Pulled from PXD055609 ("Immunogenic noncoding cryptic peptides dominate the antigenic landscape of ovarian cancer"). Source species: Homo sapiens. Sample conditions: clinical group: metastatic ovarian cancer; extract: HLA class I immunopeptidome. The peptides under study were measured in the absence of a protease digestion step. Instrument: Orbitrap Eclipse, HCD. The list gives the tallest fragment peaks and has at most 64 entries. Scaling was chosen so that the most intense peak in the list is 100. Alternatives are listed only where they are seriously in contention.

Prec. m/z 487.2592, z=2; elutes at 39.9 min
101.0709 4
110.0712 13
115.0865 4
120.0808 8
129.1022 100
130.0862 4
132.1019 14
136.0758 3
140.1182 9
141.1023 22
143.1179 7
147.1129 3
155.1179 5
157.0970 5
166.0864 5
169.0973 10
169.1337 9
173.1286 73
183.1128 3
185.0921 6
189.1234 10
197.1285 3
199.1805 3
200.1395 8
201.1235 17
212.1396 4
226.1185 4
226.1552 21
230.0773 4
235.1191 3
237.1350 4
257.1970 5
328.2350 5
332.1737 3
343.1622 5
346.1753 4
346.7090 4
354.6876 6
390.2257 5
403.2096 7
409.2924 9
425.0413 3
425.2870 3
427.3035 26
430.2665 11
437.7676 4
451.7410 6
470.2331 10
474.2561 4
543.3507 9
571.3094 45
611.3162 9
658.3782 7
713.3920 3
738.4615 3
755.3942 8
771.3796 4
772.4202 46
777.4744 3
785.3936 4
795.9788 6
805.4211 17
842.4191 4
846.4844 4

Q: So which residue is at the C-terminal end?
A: That is leucine or isoleucine (L/I).

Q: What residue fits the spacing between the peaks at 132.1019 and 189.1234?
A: The gap is 57.0215, which matches glycine (G), residue mass 57.0215.

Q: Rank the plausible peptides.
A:
1. APPHPPSTGL [high]

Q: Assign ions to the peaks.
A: y1 (132.10); y2 (189.12); y5 (474.26); y6 (571.31); y7++ (354.69); y8 (805.42); y9++ (451.74); b2 (169.10); b4 (403.21); b8 (785.39); b9 (842.42); a2 (141.10); PPH internal (332.17); PSTG internal (343.16); imm(H) (110.07)